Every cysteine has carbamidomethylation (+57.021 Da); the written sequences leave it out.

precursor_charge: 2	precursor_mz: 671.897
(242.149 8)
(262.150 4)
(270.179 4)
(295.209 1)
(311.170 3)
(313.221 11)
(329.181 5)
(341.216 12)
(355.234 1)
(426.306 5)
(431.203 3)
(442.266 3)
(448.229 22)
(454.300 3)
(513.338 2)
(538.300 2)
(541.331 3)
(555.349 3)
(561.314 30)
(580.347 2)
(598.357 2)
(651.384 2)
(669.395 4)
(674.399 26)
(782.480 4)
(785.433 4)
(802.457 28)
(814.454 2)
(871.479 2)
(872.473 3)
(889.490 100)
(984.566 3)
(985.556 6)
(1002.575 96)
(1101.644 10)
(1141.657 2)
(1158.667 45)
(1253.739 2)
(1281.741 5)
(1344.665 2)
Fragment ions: 889.490 is y7 | 1002.575 is y8 | 1158.667 is y10 | 561.314 is y4 | 802.457 is y6 | 674.399 is y5 | 448.229 is y3 | 341.216 is b4 | 313.221 is a4 | 1101.644 is y9 | 242.149 is b3 | 985.556 is y8-NH3 | 426.306 is a5 | 329.181 is int(LSQ) | 785.433 is y6-NH3 | 270.179 is int(LGV) | 782.480 is b8 | 262.150 is y2 | 669.395 is b7 | 872.473 is y7-NH3 | 442.266 is int(LSQL) | 454.300 is b5 | 541.331 is b6 | 431.203 is y3-NH3 | 984.566 is y8-H2O | 311.170 is int(LSQ-H2O) | 871.479 is y7-H2O | 1141.657 is y10-NH3 | 513.338 is a6 | 1253.739 is y11-H2O | 651.384 is b7-H2O | 355.234 is int(QLI)
Assignment: ALGVLSQLIWSR
Estimated probability: 99%
Mods: none
Intensity explained: 96%
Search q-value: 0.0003
Taxon: Mus musculus
Precursor neutral mass: 1341.779 Da

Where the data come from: The specimen is from Mus musculus. Conditions of this sample: material: sperm from caudal epididymis; time: 8 weeks old; multiplexed genotypes: Tmem232 knockout and wild type. Peptides were produced with trypsin as the protease. Mass spectrometer: timsTOF Pro. Note that fragments of known charge are reported as if singly charged.